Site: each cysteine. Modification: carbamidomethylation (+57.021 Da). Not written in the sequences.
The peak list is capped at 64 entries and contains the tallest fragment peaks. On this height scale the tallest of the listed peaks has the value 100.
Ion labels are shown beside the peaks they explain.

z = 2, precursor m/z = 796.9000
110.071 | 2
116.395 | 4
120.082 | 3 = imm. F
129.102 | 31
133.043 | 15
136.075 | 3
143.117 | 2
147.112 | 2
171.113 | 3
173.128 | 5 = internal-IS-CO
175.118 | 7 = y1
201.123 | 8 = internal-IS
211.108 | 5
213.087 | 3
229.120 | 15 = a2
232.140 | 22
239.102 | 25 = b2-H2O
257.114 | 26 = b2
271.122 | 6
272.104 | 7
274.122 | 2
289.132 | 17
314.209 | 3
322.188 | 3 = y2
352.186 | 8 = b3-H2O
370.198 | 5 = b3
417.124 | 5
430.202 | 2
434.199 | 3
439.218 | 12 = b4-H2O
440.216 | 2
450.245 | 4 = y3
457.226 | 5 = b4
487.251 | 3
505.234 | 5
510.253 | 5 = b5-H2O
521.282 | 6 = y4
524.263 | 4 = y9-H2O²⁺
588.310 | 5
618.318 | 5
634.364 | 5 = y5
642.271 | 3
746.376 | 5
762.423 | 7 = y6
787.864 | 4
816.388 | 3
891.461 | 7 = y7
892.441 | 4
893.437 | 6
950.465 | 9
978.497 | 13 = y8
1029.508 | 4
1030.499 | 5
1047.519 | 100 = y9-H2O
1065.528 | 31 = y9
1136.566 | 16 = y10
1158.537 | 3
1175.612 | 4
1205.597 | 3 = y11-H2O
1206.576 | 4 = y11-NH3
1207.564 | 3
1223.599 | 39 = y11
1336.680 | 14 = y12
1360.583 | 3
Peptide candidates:
1) [Delta:H(2)C(2)]-ETISASSEQLAQFR [highly likely, 85%]
2) something unlisted [less likely, 15%]
Monoisotopic mass: 1591.7842 Da | Mass error: +0.8 ppm | Intensity explained: 64% | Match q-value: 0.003

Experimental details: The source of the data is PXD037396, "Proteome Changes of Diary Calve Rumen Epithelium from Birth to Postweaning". The sample is from Bos taurus. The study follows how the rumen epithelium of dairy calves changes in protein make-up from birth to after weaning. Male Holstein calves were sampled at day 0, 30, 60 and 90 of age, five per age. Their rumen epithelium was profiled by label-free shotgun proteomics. Cleaved with trypsin. For these measurements the instrument was Q Exactive HF and fragmentation was done by HCD.